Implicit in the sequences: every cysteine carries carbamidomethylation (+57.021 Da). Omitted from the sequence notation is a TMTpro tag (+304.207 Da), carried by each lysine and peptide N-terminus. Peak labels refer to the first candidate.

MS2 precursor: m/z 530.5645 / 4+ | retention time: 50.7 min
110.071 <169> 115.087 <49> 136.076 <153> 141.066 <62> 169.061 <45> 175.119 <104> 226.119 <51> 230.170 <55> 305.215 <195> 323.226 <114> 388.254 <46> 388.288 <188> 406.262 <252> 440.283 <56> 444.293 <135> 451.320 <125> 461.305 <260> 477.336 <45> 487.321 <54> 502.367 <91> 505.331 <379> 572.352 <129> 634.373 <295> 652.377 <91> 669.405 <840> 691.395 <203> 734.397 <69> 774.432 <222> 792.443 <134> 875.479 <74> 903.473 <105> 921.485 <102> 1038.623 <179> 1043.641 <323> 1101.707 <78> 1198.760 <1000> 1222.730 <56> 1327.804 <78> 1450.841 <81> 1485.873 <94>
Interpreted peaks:
175.12 → y1
226.12 → int(PQ)
305.22 → cleaved tag
406.26 → b1
444.29 → y4
477.34 → a2
487.32 → b2-18
505.33 → b2
572.35 → y5
634.37 → b3
652.38 → y6-17
669.41 → y6
691.40 → b4
774.43 → b5-18
792.44 → b5
903.47 → b6-18
921.49 → b6
1101.71 → y7
1198.76 → y8
1327.80 → y9
1450.84 → b8
1485.87 → y11
First choice: TVEGTEPKPQGVIR
Confidence: firm
Runners-up: none
Formula: C81[13C]14H161N21[15N]4O28 | Matched intensity: 69% | Backbone bonds with an ion: 11 of 13 | Precursor neutral mass: 2118.229 Da

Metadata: Organism: Rattus norvegicus. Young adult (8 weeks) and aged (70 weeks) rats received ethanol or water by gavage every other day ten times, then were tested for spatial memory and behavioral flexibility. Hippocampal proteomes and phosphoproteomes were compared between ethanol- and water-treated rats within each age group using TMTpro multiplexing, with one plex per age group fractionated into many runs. Experimental condition: material: hippocampus; time: young adult (8 weeks old at start); tmt mix: ethanol gavage and water gavage rats; fraction: 1. The protease used was trypsin. Data were collected on Q Exactive HF.